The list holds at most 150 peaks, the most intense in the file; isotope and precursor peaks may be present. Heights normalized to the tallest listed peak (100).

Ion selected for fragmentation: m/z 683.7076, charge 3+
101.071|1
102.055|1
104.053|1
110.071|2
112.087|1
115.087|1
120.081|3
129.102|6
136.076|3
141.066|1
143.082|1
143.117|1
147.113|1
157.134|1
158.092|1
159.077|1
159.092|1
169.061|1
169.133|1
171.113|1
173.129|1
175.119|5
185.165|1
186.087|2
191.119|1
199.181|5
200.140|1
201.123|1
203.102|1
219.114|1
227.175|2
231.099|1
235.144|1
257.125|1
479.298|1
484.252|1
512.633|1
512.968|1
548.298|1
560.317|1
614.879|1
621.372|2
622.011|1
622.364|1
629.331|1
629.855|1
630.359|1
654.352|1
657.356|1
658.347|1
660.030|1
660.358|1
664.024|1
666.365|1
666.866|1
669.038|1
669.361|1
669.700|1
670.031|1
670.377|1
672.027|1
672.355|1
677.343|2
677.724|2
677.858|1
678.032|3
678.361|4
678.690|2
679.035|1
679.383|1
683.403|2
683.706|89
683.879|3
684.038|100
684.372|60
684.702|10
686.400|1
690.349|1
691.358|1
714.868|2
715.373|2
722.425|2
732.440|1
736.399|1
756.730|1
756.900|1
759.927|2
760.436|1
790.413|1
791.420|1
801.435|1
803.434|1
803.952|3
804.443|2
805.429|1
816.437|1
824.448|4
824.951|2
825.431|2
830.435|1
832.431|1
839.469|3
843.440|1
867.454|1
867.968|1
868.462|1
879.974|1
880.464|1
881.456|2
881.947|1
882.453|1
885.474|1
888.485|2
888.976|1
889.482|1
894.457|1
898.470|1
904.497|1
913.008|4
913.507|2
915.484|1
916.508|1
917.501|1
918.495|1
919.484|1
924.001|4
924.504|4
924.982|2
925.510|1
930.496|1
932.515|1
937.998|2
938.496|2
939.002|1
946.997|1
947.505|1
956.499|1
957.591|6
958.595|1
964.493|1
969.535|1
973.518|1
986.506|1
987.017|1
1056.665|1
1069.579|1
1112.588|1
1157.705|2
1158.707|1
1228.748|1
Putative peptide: ANAQEFIRNLRDYGILR (confidence 90%)
PTMs: none
Calculated monoisotopic mass: 2048.0916 Da
Share of listed intensity explained: 73%
Protein match: Mammalian cell entry related domain protein (Amuc_0161, B2ULW1)
Protein positions: 296-312
Observed mass: 2048.101 Da
Residues whose order the peaks leave open: Q4-R8, N9-R11, Y13-I15
Peaks accounted for: precursor+++ isotope 684.038, precursor+++ 683.706, precursor+++ 2nd isotope 684.372, precursor+++ 3rd isotope 684.702, y1 175.119, y15-NH3++ 924.001, precursor-NH3+++ isotope 678.361, y15-NH3++ isotope 924.504, y13-NH3++ 824.448, F immonium 120.081, Y immonium 136.076, precursor-NH3+++ 678.032, b15++ 881.456, b16++ 937.998, b2 186.087, y13-NH3++ isotope 824.951, b12++ 714.868, b16++ isotope 938.496, y5 621.372, b12++ isotope 715.373, y14-NH3++ 888.485, precursor-NH3+++ 2nd isotope 678.690, y12-NH3++ 759.927, Q immonium 101.071, b16++ 2nd isotope 939.002, a2 158.092, E immonium 102.055, y11-NH3++ 686.400, y10-NH3++ 629.855, y15++ 932.515, b3 257.125, y15+++ 622.011, y6 736.399, y16+++ 660.030, b11++ 657.356, y9++ 560.317, b2-NH3 169.061, R-NH3 immonium 112.087, y10-NH3++ isotope 630.359
Another precursor seems to contribute: LIFAYSQATVPKVTLIMR [z=3] - b2 227.175, y6 732.440, y8 957.591, y9 1056.665, y10 1157.705, y11 1228.748

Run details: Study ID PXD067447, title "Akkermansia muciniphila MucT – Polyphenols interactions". The sample was taken from Akkermansia muciniphila ATCC BAA-835. The sample: strain: MucT (ATCC BAA-835); material: cells; medium: basal medium; treatment: vehicle control; time: 12 h. Protease: trypsin. Fragmentation: HCD; instrument: Orbitrap Exploris 480.